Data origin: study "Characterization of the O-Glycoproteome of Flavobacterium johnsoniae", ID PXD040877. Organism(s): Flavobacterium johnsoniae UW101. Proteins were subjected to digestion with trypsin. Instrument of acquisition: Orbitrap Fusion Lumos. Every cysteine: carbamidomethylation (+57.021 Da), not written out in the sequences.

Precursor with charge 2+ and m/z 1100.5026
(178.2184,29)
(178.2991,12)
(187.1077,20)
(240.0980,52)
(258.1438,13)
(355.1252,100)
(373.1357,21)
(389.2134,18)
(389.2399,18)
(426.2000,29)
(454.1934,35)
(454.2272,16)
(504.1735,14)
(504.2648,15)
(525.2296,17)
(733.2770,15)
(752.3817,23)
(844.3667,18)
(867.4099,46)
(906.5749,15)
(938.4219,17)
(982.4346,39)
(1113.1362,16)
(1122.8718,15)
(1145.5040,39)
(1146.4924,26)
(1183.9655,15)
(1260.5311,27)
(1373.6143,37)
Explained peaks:
y3 +LEK: 389.2399
y4 +D: 504.2648
y6 +FT: 752.3817
y7 +D: 867.4099
y8 +N[Deamidated]: 982.4346
y9 +Y: 1145.5040
y10 +D: 1260.5311
y11 +I: 1373.6143
b3 +EQD: 373.1357
y2-H2O: 258.1438
b2-H2O: 240.0980
b3-H2O: 355.1252
b4-H2O: 454.1934
b5-H2O: 525.2296
Call: EQDVANGIIDYN[Deamidated]DFTDLEK (99%)
Elemental formula: C95H142N22O38
Precursor mass error: +2.3 ppm
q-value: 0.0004
From protein: Uncharacterized protein (Fjoh_2067, A5FI73)
Measured neutral mass: 2198.991 Da